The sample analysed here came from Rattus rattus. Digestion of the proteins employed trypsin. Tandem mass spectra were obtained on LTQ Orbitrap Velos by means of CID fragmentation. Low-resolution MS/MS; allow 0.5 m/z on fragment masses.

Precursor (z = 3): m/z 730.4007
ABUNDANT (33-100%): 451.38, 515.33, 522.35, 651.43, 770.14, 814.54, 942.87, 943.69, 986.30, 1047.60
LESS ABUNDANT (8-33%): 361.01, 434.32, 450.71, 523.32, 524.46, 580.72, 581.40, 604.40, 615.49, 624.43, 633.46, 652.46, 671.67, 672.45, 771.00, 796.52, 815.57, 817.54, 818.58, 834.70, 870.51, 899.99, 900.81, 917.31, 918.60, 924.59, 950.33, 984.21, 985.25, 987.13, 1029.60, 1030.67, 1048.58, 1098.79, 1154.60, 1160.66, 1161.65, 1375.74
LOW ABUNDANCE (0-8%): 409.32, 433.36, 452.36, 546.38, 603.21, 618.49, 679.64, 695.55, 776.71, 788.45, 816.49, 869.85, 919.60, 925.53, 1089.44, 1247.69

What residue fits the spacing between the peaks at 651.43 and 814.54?
Observed difference: 163.11. Matching residue: tyrosine (Y). Residue mass: 163.06.

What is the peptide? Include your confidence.
- [iTRAQ8plex]-EAVNVTEISQYEAK[iTRAQ8plex] | 99%

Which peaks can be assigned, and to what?
409.32 b5(2+) | 433.36 y1-H2O | 434.32 b1 | 451.38 y1 | 452.36 y1 iso1 | 515.33 b7-H2O(2+) or y6(2+) | 522.35 y2 | 523.32 y2 iso1 | 580.72 b8(2+) | 604.40 b3 | 615.49 b9-H2O(2+) | 624.43 b9(2+) | 633.46 y3-H2O | 651.43 y3 | 652.46 y3 iso1 | 679.64 b10-H2O(2+) | 770.14 b11(2+) | 796.52 y4-H2O | 814.54 y4 | 815.57 y4 iso1 | 817.54 b5 | 818.58 b5 iso1 | 834.70 b12(2+) | 918.60 b6 | 919.60 b6 iso1 | 924.59 y5-H2O | 1029.60 y6 | 1030.67 y6 iso1 | 1047.60 b7 | 1048.58 b7 iso1 | 1160.66 b8 | 1161.65 b8 iso1 | 1247.69 b9 | 1375.74 b10

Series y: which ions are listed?
y1, y2, y3, y4 and y6.

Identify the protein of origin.
Family with sequence similarity 169, member A (Fam169a, A0A8I6G2A6, Rattus norvegicus), residues 264 to 277.

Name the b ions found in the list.
b1, b3, b5, b6, b7, b8, b9, b10, b11 and b12.